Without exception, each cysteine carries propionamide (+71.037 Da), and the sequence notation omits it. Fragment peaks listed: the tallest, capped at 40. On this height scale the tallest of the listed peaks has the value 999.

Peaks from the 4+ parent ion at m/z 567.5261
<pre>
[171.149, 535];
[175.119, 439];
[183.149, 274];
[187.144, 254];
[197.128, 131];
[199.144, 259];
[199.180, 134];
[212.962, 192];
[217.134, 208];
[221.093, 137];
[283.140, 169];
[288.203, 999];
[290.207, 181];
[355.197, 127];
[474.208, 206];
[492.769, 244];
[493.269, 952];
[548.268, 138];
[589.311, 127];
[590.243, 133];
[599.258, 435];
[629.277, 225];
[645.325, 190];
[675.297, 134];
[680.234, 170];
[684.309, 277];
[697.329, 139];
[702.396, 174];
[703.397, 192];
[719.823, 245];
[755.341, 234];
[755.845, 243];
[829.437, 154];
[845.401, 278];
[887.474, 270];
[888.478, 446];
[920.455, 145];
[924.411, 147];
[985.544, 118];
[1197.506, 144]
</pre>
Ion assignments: 175.119 = y1+ +R, 629.277 = y4+ +HW(ox)D, 924.411 = y7+ +GTH, 1197.506 = y10+ +GTD, 599.258 = y10++, 684.309 = y12++ +GL, 719.823 = y13++ +A, 755.341 = y14++ +A, 199.144 = b2+ +VV, 548.268 = b5+ +YGE, 645.325 = b6+ +P, 829.437 = b8+ +IA, 474.208 = y3-H2O+, 590.243 = y10-H2O++, 675.297 = y12-H2O++, 171.149 = a2+, 755.845 = y14++ iso1
ID: VVYGEPIAAGLGTDGTHHW(ox)DR (tentative) / VVYGEPIAAGLGTDGTHH(ox)WDR (doubtful)
The doubt is over which residue is modified.

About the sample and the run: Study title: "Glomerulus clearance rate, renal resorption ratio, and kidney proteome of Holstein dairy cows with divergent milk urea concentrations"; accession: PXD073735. The sample was taken from Bos taurus. Digestion protease: trypsin. Instrument used: Q Exactive HF.